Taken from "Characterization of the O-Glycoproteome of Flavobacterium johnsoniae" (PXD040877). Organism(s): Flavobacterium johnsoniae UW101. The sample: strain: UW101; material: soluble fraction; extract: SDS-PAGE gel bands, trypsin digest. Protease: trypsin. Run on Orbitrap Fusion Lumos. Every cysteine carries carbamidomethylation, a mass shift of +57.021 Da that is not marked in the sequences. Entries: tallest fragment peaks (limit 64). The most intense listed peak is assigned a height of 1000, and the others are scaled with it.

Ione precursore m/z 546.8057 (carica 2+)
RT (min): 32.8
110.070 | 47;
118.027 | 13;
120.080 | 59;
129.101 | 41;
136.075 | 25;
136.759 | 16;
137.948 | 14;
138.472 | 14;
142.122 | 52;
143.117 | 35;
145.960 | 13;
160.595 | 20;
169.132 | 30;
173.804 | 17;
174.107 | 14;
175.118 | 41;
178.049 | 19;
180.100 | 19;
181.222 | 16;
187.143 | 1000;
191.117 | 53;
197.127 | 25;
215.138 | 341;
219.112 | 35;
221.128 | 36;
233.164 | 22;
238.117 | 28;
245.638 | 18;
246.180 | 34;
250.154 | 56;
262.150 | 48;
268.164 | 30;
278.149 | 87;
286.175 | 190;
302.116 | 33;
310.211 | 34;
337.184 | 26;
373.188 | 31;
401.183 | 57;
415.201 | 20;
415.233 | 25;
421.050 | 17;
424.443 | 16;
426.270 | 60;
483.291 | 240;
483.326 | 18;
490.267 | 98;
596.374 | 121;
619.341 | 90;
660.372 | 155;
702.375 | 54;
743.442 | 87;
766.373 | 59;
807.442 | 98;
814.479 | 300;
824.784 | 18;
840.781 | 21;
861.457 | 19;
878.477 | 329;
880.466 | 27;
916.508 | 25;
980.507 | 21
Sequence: TIAFIGPM[Oxidation]VK
Confidence: near certain, 99%
Could also be: none close
Chemical formula: C51H85N11O13S; Monoisotopic mass: 1091.6049 Da; Matched intensity: 75%; Species: Flavobacterium johnsoniae
Annotation:
110.070 | 47 <unassigned>;
118.027 | 13 <unassigned>;
120.080 | 59 <immonium F>;
129.101 | 41 <y1-H2O>;
136.075 | 25 <unassigned>;
136.759 | 16 <unassigned>;
137.948 | 14 <unassigned>;
138.472 | 14 <unassigned>;
142.122 | 52 <unassigned>;
143.117 | 35 <unassigned>;
145.960 | 13 <unassigned>;
160.595 | 20 <unassigned>;
169.132 | 30 <unassigned>;
173.804 | 17 <unassigned>;
174.107 | 14 <unassigned>;
175.118 | 41 <unassigned>;
178.049 | 19 <unassigned>;
180.100 | 19 <unassigned>;
181.222 | 16 <unassigned>;
187.143 | 1000 <a2>;
191.117 | 53 <internal AF-CO>;
197.127 | 25 <b2-H2O>;
215.138 | 341 <b2>;
219.112 | 35 <internal AF>;
221.128 | 36 <unassigned>;
233.164 | 22 <unassigned>;
238.117 | 28 <unassigned>;
245.638 | 18 <unassigned>;
246.180 | 34 <y2>;
250.154 | 56 <unassigned>;
262.150 | 48 <unassigned>;
268.164 | 30 <b3-H2O>;
278.149 | 87 <unassigned>;
286.175 | 190 <b3>;
302.116 | 33 <internal GPM[Oxidation]>;
310.211 | 34 <unassigned>;
337.184 | 26 <unassigned>;
373.188 | 31 <unassigned>;
401.183 | 57 <internal GPM[Oxidation]V>;
415.201 | 20 <internal IGPM[Oxidation]>;
415.233 | 25 <b4-H2O>;
421.050 | 17 <unassigned>;
424.443 | 16 <unassigned>;
426.270 | 60 <y4-CH4SO>;
483.291 | 240 <y5-CH4SO>;
483.326 | 18 <unassigned>;
490.267 | 98 <y4>;
596.374 | 121 <y6-CH4SO>;
619.341 | 90 <unassigned>;
660.372 | 155 <y6>;
702.375 | 54 <unassigned>;
743.442 | 87 <y7-CH4SO>;
766.373 | 59 <unassigned>;
807.442 | 98 <y7>;
814.479 | 300 <y8-CH4SO>;
824.784 | 18 <unassigned>;
840.781 | 21 <unassigned>;
861.457 | 19 <y8-NH3>;
878.477 | 329 <y8>;
880.466 | 27 <unassigned>;
916.508 | 25 <unassigned>;
980.507 | 21 <unassigned>